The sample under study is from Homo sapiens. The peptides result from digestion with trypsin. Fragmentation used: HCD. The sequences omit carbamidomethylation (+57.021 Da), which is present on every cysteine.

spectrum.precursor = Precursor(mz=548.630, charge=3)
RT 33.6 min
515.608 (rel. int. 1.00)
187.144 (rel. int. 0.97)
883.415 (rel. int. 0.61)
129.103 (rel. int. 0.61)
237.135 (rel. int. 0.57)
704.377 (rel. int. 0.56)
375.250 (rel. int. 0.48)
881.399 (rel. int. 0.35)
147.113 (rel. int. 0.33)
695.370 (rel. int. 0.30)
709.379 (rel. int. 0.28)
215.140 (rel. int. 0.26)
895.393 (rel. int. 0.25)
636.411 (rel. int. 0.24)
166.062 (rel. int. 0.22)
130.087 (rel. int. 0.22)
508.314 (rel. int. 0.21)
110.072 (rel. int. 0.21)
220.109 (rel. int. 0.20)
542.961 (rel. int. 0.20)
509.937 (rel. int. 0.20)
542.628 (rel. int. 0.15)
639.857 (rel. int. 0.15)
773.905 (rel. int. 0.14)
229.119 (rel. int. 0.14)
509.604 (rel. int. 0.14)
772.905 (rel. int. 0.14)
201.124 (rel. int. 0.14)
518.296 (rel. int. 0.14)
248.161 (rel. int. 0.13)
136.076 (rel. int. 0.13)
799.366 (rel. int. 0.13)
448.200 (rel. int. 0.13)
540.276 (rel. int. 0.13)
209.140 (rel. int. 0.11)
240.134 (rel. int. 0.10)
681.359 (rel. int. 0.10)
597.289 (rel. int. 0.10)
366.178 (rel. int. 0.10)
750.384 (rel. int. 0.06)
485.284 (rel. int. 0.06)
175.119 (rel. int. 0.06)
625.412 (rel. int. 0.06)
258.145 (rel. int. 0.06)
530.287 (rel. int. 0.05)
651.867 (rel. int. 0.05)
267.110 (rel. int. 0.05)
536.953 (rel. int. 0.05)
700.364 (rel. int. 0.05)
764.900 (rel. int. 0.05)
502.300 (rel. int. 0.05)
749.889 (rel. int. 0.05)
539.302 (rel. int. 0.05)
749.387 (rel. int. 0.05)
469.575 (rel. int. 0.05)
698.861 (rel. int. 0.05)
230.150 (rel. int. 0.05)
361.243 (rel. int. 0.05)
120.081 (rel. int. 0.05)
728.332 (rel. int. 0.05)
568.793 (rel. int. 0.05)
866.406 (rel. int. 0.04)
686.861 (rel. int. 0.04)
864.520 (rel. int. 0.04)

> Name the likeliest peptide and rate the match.
VHEKDNGDIKFLTK
Certainty: almost certain
Other possibilities: none

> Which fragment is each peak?
110.072 (imm(H)); 120.081 (imm(F)); 129.103 (y1-H2O); 130.087 (y1-NH3); 147.113 (y1); 187.144 (internal LT-CO); 201.124 (internal DI-CO); 209.140 (a2); 215.140 (internal LT); 229.119 (internal DI); 230.150 (y2-H2O); 237.135 (b2); 240.134 (internal EK-H2O); 248.161 (y2); 258.145 (internal EK); 267.110 (internal HE); 361.243 (y3); 366.178 (b3); 375.250 (y6 2+); 448.200 (b8 2+); 508.314 (y4); 515.608 (y13 3+); 518.296 (y9 2+); 542.628 (p-H2O 3+); 542.961 (p-H2O 3+ isotope); 568.793 (b10 2+); 636.411 (y5); 639.857 (y11 2+); 695.370 (y12-H2O 2+); 698.861 (b12 2+); 704.377 (y12 2+); 749.387 (b13 2+); 749.889 (b13 2+ isotope); 750.384 (b13 2+ 2nd isotope); 772.905 (y13 2+); 864.520 (y7); 895.393 (b8)